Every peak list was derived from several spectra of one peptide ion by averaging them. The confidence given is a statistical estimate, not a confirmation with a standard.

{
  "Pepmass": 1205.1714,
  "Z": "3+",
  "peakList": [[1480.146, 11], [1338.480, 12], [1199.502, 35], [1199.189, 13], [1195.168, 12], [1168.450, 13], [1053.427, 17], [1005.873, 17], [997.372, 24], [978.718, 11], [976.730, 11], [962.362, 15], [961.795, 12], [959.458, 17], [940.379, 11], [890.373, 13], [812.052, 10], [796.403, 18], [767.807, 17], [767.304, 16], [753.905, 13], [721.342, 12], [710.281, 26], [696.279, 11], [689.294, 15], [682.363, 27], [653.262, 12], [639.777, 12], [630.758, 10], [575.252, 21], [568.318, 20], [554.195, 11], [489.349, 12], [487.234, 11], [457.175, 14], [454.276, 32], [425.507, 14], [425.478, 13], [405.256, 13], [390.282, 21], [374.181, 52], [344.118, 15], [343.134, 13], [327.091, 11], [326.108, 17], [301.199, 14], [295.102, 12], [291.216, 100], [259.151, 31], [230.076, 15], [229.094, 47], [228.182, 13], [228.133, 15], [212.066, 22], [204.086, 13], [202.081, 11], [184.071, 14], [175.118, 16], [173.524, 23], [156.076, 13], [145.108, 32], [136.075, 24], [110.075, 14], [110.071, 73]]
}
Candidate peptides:
#1 [+144.1021]-NDSNNSNYDHNNTC[+57.0215]ESINSSNEYNNNYK[+144.1021] | secure
Calculated monoisotopic mass: 3612.4924 Da
Explained intensity: 62%
Bonds covered: 18 of 27
Order not fixed by the main ion series: S3-N4, S6-N7, T13-E15, I17-E22
Assignments: y1 (291.216); y2 (454.276); y3 (568.318); y4 (682.363); y5 (796.403); y6 (959.458); b1 (259.151); b2 (374.181); b4 (575.252); b5 (689.294); b7 (890.373); b8 (1053.427); b9 (1168.450); b10++ (653.262); b11++ (710.281); b12++ (767.304); b15++ (962.362); b16++ (1005.873); b16-NH3++ (997.372); p-NH3+++ (1199.502); internal SN-H2O (184.071); internal SN (202.081); internal IN (228.133); internal NN (229.094); internal NNN (343.134); Imm-H (110.071); Imm-Y (136.075); cleaved tag (145.108); b12++ M+1 (767.807)

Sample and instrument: The sample was prepared from Plasmodium falciparum. Method used for fragmentation: HCD.